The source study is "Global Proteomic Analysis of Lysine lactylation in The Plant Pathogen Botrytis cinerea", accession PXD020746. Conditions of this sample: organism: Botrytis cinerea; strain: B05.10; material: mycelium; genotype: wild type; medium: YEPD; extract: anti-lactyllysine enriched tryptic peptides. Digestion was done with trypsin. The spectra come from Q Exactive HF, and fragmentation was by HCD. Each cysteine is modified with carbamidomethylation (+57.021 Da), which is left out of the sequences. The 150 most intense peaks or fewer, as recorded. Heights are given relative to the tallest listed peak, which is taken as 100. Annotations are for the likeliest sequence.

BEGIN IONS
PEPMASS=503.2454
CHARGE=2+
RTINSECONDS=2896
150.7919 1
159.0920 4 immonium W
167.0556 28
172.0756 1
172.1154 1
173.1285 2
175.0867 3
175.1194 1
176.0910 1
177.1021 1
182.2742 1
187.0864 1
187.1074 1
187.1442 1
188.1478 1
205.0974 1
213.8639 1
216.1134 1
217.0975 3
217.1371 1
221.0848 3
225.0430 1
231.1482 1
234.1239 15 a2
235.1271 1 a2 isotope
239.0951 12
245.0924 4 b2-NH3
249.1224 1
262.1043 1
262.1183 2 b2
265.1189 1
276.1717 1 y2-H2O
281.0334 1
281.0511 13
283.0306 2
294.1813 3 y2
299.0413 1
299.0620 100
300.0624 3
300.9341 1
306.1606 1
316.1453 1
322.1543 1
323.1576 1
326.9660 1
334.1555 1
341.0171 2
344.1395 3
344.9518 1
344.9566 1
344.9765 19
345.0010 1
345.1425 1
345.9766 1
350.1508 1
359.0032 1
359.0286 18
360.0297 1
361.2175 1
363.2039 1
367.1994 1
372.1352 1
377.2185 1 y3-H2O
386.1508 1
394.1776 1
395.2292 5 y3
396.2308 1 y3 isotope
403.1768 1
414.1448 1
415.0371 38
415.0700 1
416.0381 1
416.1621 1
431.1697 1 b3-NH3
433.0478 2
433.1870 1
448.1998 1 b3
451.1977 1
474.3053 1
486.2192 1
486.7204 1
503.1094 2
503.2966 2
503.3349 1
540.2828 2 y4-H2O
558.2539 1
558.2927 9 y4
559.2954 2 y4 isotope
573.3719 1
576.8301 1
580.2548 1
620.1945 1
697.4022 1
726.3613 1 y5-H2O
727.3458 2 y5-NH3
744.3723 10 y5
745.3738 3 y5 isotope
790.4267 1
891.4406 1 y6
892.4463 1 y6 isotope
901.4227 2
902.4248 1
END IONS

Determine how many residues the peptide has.
A total of 7 residues.

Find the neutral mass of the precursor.
With 1.00728 as the proton mass, (m/z − 1.00728) × 2 = 1004.476 Da.

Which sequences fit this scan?
NFWYTFK
Confidence in the match: 99%
Lower-ranked matches: none

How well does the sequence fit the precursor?
From the calculated m/z, 503.2451, an error of +0.6 ppm follows.

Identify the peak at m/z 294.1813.
m/z 294.1813 represents y2, namely the last 2 residues (FK), charge 1+.

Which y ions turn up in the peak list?
y2, y3, y4, y5 and y6.

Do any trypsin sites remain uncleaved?
Zero missed sites.